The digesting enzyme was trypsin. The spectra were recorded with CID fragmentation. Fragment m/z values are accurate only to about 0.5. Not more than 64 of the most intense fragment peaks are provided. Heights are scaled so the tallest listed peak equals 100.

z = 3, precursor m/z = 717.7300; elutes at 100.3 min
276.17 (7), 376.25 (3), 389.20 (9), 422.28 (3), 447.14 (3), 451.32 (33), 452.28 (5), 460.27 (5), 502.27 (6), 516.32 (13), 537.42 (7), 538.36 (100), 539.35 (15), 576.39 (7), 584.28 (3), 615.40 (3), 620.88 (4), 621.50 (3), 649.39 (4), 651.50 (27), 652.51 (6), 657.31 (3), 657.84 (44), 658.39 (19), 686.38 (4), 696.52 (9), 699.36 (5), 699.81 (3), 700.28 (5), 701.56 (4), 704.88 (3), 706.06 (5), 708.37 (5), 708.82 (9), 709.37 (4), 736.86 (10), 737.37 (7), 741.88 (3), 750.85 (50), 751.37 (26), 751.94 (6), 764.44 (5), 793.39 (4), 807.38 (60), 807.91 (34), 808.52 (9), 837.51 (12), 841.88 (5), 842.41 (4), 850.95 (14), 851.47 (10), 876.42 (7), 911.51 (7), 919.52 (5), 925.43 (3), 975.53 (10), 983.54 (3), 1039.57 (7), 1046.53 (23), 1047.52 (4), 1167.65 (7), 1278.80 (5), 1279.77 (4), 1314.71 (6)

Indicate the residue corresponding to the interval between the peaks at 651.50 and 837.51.
Observed 186.01, residue mass 186.08, matched to tryptophan (W).

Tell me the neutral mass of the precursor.
Multiplying (m/z − 1.00728) by 3 gives a neutral mass of 2150.168 Da.

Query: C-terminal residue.
Lysine [K].

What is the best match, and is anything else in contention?
1) [TMTpro]-ASLSTFQQM[Oxidation]WISK[TMTpro]	near certain, 99%

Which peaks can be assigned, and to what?
y1 (451.32), y2 (538.36), y3 (651.50), y4 (837.51), y7 2+ (620.88), b1 (376.25), b3 (576.39), b5 (764.44), b6 (911.51), b7 (1039.57), b8 (1167.65), b8 2+ (584.28), b9 (1314.71), b9 2+ (657.84), b10 2+ (750.85), b11 2+ (807.38), b12 2+ (850.95), b10-H2O 2+ (741.88), y1 M+1 (452.28), y2 M+1 (539.35), y3 M+1 (652.51)

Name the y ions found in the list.
y1, y2, y3, y4 and y7.

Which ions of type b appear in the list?
b1, b3, b5, b6, b7, b8, b9, b10, b11 and b12.

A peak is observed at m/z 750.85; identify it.
You are looking at b10 2+ at m/z 750.85, which corresponds to the first 10 residues (ASLSTFQQMW), charge 2+.

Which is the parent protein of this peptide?
Actin, cytoplasmic 2 (ACTG1, P63261), residues 347 to 359 (not unique: other genes encoding it, 10).